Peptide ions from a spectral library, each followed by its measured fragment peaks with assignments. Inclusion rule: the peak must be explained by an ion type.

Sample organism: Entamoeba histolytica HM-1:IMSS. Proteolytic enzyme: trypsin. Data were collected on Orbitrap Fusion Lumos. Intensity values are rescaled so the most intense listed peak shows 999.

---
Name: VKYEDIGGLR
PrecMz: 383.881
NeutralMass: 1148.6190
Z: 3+
masses: [136.076,143.118,158.092,171.113,173.116,175.119,228.134,228.171,265.118,271.177,288.203,293.113,318.155,327.214,328.198,345.224,391.234,402.246,408.140,421.210,515.329,517.269,525.782,536.235,630.356,635.302,759.399,922.460]
heights: [684,90,60,25,55,212,25,94,31,35,70,34,35,57,28,177,32,999,87,16,62,17,20,80,35,216,38,31]
label: ["Y immonium","internal IG-CO","y1-NH3","internal IG","y3++","y1","internal IGG","b2","internal YE-CO","y2-NH3","y2","internal YE","b5++","y3-H2O","y3-NH3","y3","b3","y4","internal YED","internal KYE","y5","y9-NH3++","y9++","internal KYED","y6","b5","y7","y8"]
How sure: 99%

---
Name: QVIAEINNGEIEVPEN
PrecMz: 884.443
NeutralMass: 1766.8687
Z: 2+
masses: [185.165,197.129,199.108,200.139,201.087,213.160,227.103,228.134,243.134,244.093,262.103,314.171,324.192,341.145,341.218,342.129,359.156,395.228,412.255,415.156,428.214,458.224,523.288,524.271,541.298,636.370,637.356,654.381,768.426,865.443,922.464,1050.521,1051.505,1068.530,1164.588,1181.617,1292.643,1293.640,1310.659,1391.714,1392.709,1409.720]
heights: [27,16,213,24,20,35,589,36,28,123,78,29,20,45,32,61,999,30,23,23,17,54,24,49,83,14,19,44,21,22,30,26,51,72,13,18,20,26,26,12,16,12]
label: ["internal VI-CO","internal VP","internal PE-CO","a2","internal AE","internal VI","internal PE","b2","internal EI","y2-H2O","y2","internal IAE","b3-NH3","y3-H2O","b3","y3-NH3","y3","b4-NH3","b4","internal NNGE","internal AEIN","y4","b5-H2O","b5-NH3","b5","b6-H2O","b6-NH3","b6","b7","b8-NH3","b9-NH3","b10-H2O","b10-NH3","b10","b11-NH3","b11","b12-H2O","b12-NH3","b12","b13-H2O","b13-NH3","b13"]
How sure: 99%

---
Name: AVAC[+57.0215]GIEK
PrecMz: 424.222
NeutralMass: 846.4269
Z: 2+
masses: [102.055,129.102,130.086,133.043,143.118,147.113,171.113,218.060,232.075,242.149,258.145,276.155,289.097,446.261,460.183,606.292,677.327,776.404]
heights: [45,263,134,21,999,186,268,23,54,24,143,168,187,152,23,134,686,50]
label: ["E immonium","y1-H2O","y1-NH3","C(cam) immonium","a2","y1","b2","internal C[+57.0215]G","internal AC[+57.0215]","b3","y2-H2O","y2","internal AC[+57.0215]G","y4","internal C[+57.0215]GIE","y5","y6","y7"]
How sure: 99%

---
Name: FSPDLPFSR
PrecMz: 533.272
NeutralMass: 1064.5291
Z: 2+
masses: [120.081,157.097,175.119,185.092,207.113,213.087,235.108,253.639,300.119,326.171,407.216,409.221,416.222,489.245,506.272,619.356,734.382,831.434,918.469]
heights: [808,37,66,159,375,627,139,62,67,163,34,57,409,66,999,638,429,505,40]
label: ["F immonium","internal SP-CO","y1","internal SP","a2","internal PD","b2","y4++","internal SPD","internal PDL","y7-H2O++","y3","y7++","y4-NH3","y4","y5","y6","y7","y8"]
How sure: 99%

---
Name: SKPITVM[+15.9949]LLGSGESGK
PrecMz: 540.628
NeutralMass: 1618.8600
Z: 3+
masses: [171.113,173.129,183.149,186.124,197.129,198.124,201.124,204.134,211.144,215.139,216.134,226.155,233.132,261.127,291.167,294.181,304.691,312.192,348.159,387.215,411.260,477.230,527.318,558.296,564.261,603.270,608.379,621.283,626.386,671.378,709.425,734.368,773.422,847.451,858.515,886.506,994.491]
heights: [55,73,165,52,46,42,67,87,75,184,174,41,59,39,243,42,47,72,58,120,52,132,68,104,155,66,38,999,178,84,49,329,194,193,40,191,52]
label: ["internal LG","internal TV-CO","internal PI-CO","y2-H2O","internal IT-H2O","b2-H2O","internal TV","y2","internal PI","internal IT","b2","internal KP","internal M[+15.9949]L-CO","internal M[+15.9949]L","y3","internal PIT-H2O","b6-H2O++","internal PIT","internal TVM[+15.9949]","b7++","internal PITV","y5","b5","internal PITVM[+15.9949]","y6","y7-H2O","b6-H2O","y7","b6","internal PITVM[+15.9949]L","b7-CH4SO","y8","b7","y9","a8","b8","y10"]
How sure: 99%